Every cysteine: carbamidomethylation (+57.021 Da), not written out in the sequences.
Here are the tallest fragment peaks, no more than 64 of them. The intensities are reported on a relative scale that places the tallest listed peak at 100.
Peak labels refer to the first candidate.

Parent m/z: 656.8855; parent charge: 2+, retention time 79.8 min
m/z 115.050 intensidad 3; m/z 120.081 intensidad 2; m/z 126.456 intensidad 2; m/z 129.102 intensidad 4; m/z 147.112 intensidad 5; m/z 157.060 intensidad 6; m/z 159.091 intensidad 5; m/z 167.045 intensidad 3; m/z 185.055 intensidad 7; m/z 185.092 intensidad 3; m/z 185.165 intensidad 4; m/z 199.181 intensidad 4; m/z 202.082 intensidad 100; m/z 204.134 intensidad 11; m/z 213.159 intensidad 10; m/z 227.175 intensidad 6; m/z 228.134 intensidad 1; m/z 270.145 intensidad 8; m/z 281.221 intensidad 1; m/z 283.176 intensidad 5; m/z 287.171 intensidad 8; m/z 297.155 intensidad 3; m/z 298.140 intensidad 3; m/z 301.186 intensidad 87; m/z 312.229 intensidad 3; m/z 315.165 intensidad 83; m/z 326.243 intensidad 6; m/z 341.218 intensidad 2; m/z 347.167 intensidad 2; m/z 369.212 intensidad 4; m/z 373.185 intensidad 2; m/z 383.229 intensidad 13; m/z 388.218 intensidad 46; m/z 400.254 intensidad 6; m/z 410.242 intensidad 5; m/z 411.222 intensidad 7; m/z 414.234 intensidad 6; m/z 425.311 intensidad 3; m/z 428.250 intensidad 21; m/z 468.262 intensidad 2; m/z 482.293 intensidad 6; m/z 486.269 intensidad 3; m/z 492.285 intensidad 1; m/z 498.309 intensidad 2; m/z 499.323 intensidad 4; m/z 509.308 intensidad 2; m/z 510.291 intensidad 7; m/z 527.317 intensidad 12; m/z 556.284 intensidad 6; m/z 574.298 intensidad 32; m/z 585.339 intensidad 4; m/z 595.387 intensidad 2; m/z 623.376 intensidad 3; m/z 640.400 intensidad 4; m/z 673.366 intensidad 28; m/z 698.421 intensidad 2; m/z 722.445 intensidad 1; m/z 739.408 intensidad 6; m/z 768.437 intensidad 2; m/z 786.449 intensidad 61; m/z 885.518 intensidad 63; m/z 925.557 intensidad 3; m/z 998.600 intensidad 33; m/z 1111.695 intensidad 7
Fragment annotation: 147.11: y1 +K, 204.13: y2 +G, 301.19: y3 +P, 388.22: y4 +S, 574.30: y5 +W, 673.37: y6 +V, 786.45: y7 +L, 885.52: y8 +V, 998.60: y9 +L, 1111.70: y10 +L, 202.08: b2 +SN, 315.17: b3 +L, 428.25: b4 +L, 527.32: b5 +V, 640.40: b6 +L, 925.56: b8 +VW, 129.10: y1-H2O, 283.18: y3-H2O, 556.28: y5-H2O, 768.44: y7-H2O, 185.06: b2-NH3, 297.16: b3-H2O, 298.14: b3-NH3, 410.24: b4-H2O, 411.22: b4-NH3, 509.31: b5-H2O, 510.29: b5-NH3, 623.38: b6-NH3, 722.45: b7-NH3, 287.17: a3, 400.25: a4, 499.32: a5, 185.09: int. SP, 185.17: int. LV-CO, 199.18: int. LL-CO, 213.16: int. LV, 227.18: int. LL, 228.13: int. NL, 312.23: int. VLV, 326.24: int. LLV, 341.22: int. NLL, 373.19: int. VWS, 425.31: int. LVLV, 486.27: int. LVWS, 498.31: int. VLVW, 159.09: imm. W
Best match: SNLLVLVWSPGK
ID confidence: 0.99
Also possible: none in contention
Elemental formula: C62H101N15O16
Precursor error: +1.0 ppm
Bond coverage: 10 of 11
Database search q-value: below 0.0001
Source protein: Cysteine dioxygenase (SMACR_04752, A0A8S9A714)
Species: Sordaria macrospora
Residues the ladder does not order: S1-N2

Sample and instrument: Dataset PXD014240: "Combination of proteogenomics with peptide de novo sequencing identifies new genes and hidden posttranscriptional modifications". Organism(s): Sordaria macrospora. The sample: strain: R19027 (wild type); genotype: wild type; genome: PRJNA391581; material: mycelium; time: 7 days; medium: BMM liquid medium; method: trypsin digestion, pH 8. Protease: trypsin.